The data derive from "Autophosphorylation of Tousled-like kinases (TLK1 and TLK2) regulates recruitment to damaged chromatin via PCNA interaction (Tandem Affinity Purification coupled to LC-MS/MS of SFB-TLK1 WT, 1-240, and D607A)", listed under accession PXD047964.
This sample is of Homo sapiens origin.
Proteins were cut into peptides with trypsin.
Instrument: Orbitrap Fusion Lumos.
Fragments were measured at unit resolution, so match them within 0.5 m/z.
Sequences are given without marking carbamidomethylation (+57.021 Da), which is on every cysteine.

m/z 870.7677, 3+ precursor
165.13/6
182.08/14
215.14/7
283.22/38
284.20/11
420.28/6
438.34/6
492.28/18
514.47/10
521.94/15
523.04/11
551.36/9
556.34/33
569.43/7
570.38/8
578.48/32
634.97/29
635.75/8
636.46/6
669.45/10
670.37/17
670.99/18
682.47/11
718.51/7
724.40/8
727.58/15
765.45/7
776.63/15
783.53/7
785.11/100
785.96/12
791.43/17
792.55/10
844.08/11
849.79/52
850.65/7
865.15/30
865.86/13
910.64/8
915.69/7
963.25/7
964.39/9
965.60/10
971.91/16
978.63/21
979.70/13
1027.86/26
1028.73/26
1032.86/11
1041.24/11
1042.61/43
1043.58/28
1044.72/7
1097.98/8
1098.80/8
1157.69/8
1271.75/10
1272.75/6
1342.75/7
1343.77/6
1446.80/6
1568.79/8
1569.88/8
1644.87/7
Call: KEDRFDVHQLANDPYLLPHM(+15.99)R - firm, 98%
Molecular formula: C115H176N34O34S
Share of listed intensity explained: 51%
Bonds covered: 9 of 20
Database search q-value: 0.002
Species: Homo sapiens
Explained peaks:
165.13/6 "?"
182.08/14 "?"
215.14/7 "?"
283.22/38 "?"
284.20/11 "?"
420.28/6 "?"
438.34/6 "?"
492.28/18 "?"
514.47/10 "b8²⁺"
521.94/15 "y8²⁺"
523.04/11 "?"
551.36/9 "?"
556.34/33 "y4"
569.43/7 "?"
570.38/8 "?"
578.48/32 "b9²⁺"
634.97/29 "b10²⁺"
635.75/8 "?"
636.46/6 "y10²⁺"
669.45/10 "y5"
670.37/17 "b11²⁺"
670.99/18 "?"
682.47/11 "?"
718.51/7 "?"
724.40/8 "?"
727.58/15 "b12²⁺"
765.45/7 "y6-NH3"
776.63/15 "?"
783.53/7 "y13-H2O²⁺"
785.11/100 "b13²⁺"
785.96/12 "?"
791.43/17 "b6"
792.55/10 "?"
844.08/11 "?"
849.79/52 "?"
850.65/7 "?"
865.15/30 "p-H2O³⁺"
865.86/13 "?"
910.64/8 "y15²⁺"
915.69/7 "?"
963.25/7 "?"
964.39/9 "?"
965.60/10 "?"
971.91/16 "b16²⁺"
978.63/21 "?"
979.70/13 "?"
1027.86/26 "?"
1028.73/26 "?"
1032.86/11 "y17-H2O²⁺"
1041.24/11 "?"
1042.61/43 "y8"
1043.58/28 "y8 isotope"
1044.72/7 "?"
1097.98/8 "?"
1098.80/8 "?"
1157.69/8 "y9"
1271.75/10 "y10"
1272.75/6 "y10 isotope"
1342.75/7 "y11"
1343.77/6 "y11 isotope"
1446.80/6 "?"
1568.79/8 "b13"
1569.88/8 "b13 isotope"
1644.87/7 "?"